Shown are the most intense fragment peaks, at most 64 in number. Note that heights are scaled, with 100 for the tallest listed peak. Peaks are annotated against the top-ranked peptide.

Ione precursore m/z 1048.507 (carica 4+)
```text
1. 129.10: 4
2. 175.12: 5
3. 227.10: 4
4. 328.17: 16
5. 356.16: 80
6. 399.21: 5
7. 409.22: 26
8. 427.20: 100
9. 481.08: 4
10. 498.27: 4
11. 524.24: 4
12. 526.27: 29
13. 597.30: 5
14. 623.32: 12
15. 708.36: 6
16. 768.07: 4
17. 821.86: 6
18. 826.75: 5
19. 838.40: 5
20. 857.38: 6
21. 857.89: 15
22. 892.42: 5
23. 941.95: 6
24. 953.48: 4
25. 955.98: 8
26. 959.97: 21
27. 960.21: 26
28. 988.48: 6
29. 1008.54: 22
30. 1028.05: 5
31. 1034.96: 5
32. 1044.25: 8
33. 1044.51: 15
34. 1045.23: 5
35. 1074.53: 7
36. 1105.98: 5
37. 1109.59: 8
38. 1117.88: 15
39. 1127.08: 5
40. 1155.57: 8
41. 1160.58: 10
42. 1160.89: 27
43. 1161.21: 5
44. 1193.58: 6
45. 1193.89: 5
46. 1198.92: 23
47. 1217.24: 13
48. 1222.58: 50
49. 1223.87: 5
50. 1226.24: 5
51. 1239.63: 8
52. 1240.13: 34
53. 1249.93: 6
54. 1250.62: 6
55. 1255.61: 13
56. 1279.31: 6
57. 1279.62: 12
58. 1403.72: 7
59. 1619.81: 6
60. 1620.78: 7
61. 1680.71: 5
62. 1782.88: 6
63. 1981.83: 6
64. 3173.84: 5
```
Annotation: 175.12: y1 +R, 409.22: y3 +YA, 524.24: y4 +D, 623.32: y5 +V, 1008.54: y9, 1109.59: y10 +T, 1403.72: y12 +FF, 1619.81: y14 +SE, 1782.88: y15 +Y, 955.98: y16²⁺ +K, 1239.63: y21²⁺, 826.75: y21³⁺, 1160.58: y29³⁺, 1198.92: y30³⁺ +D, 1222.58: y31³⁺ +A, 1255.61: y32³⁺ +V, 1279.31: y33³⁺ +A, 356.16: b3 +(pyro)-QMI, 427.20: b4 +A, 526.27: b5 +V, 597.30: b6 +A, 857.38: b15²⁺, 1034.96: b18²⁺ +PEE, 1620.78: b28²⁺, 328.17: a3, 399.21: a4, 498.27: a5, 1044.25: precursor-NH3⁴⁺, 227.10: internal-EP, 1044.51: precursor-NH3⁴⁺ iso1
Best match: (pyro)-QMIAVADENQNHHLEPEEVLKYSEFFTGSKLVDYAR
How sure: 99%
Competing matches: n/a
PTMs: cyclisation to pyroglutamate on the N-terminus | Calculated mass: 4190.0055 Da | From protein: 45 kDa calcium-binding protein (SDF4, Q9BRK5) | Position in protein: 321-356 | Taxon: Homo sapiens | Neutral mass: 4189.999 Da

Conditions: Material from Homo sapiens was analysed. The proteins were cleaved with trypsin. Fragmented using HCD.